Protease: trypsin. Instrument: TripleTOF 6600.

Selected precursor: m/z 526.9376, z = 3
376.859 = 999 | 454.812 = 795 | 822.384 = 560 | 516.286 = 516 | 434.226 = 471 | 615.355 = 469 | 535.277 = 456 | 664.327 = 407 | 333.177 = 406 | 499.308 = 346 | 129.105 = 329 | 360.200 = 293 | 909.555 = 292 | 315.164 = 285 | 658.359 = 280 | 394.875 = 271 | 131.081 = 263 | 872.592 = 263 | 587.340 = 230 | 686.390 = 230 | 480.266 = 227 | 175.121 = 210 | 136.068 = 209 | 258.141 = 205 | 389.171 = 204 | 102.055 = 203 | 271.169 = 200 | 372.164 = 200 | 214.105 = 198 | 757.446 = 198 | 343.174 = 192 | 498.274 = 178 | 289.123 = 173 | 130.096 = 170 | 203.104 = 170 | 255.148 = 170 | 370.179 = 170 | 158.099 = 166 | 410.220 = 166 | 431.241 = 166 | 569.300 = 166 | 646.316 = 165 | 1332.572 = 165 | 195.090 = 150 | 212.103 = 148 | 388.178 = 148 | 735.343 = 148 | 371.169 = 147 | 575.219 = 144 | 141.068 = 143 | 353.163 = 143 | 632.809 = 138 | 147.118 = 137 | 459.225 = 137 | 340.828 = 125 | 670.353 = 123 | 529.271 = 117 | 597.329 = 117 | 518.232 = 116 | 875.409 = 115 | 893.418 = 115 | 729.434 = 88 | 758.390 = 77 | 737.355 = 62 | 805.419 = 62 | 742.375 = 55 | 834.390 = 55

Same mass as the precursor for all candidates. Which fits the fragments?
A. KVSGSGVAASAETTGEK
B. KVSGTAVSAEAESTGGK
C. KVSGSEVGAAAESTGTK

Choose A, KVSGSGVAASAETTGEK.

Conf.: high
Fragment annotation: y3 +GEK = 333.177; y4 +T = 434.226; y5 +T = 535.277; y6 +E = 664.327; y7 +A = 735.343; y8 +S = 822.384; y9 +A = 893.418; y14(2+) = 632.809; b6 = 516.286; b7 +V = 615.355; b8 +A = 686.390; y2-18 = 258.141; y3-18 = 315.164; y6-18 = 646.316; y9-18 = 875.409; b6-18 = 498.274; b7-18 = 597.329; int. SAET = 389.171; imm. E = 102.055